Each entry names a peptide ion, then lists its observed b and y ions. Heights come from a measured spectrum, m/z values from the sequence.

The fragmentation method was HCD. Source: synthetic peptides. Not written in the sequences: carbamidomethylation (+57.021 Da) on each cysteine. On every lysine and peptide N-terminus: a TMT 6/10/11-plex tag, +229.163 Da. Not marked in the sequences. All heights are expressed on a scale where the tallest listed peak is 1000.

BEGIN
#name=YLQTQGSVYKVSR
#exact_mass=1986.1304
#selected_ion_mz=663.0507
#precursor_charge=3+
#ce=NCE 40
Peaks
- 175.1190;1000 "y1+"
- 506.3176;630 "b2+"
- 393.2336;620 "b1+"
- 634.3762;550 "b3+"
- 1124.6625;310 "y8+"
- 797.9594;210 "y12++"
- 1353.7688;210 "y10+"
- 863.5006;190 "b11++"
- 907.0167;190 "b12++"
- 881.5406;180 "y5+"
- 735.4238;160 "b4+"
- 741.4173;160 "y11++"
- 677.3880;150 "y10++"
- 1252.7211;150 "y9+"
- 262.1510;100 "y2+"
- 980.6090;100 "y6+"
- 813.9664;80 "b10++"
END

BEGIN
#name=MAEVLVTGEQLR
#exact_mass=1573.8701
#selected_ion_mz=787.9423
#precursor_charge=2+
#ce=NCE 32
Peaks
- 773.4429;1000 "b5+"
- 561.2904;920 "b3+"
- 1214.6740;850 "y11+"
- 361.2107;800 "b1+"
- 872.5113;800 "b6+"
- 660.3588;770 "b4+"
- 915.5258;650 "y8+"
- 175.1190;630 "y1+"
- 1014.5942;580 "y9+"
- 802.4418;470 "y7+"
- 432.2478;460 "b2+"
- 1143.6368;430 "y10+"
- 416.2616;420 "y3+"
- 703.3734;420 "y6+"
- 1159.6230;330 "b9+"
- 973.5590;300 "b7+"
- 1400.7656;210 "b11+"
- 602.3256;180 "y5+"
- 1287.6816;170 "b10+"
- 1030.5804;90 "b8+"
- 288.2030;70 "y2+"
- 545.3042;30 "y4+"
END

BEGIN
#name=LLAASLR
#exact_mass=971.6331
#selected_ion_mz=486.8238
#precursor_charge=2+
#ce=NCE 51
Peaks
- 175.1190;1000 "y1+"
- 527.3754;890 "b3+"
- 456.3383;880 "b2+"
- 343.2543;850 "b1+"
- 598.4125;280 "b4+"
- 288.2030;100 "y2+"
- 517.3093;80 "y5+"
- 630.3933;80 "y6+"
- 375.2350;60 "y3+"
- 446.2722;50 "y4+"
- 685.4446;40 "b5+"
END

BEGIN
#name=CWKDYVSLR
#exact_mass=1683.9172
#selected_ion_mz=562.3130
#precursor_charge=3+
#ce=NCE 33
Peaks
- 524.7861;1000 "b4++"
- 175.1190;510 "y1+"
- 637.3668;360 "y5+"
- 699.3680;360 "b7++"
- 655.8520;290 "b6++"
- 606.3178;250 "b5++"
- 755.9100;180 "b8++"
- 648.3691;130 "y8++"
- 390.2009;90 "b1+"
- 467.2727;80 "b3++"
- 555.3295;70 "y7++"
- 288.2030;30 "y2+"
- 375.2350;30 "y3+"
- 752.3937;30 "y6+"
- 474.3035;20 "y4+"
- 576.2802;10 "b2+"
END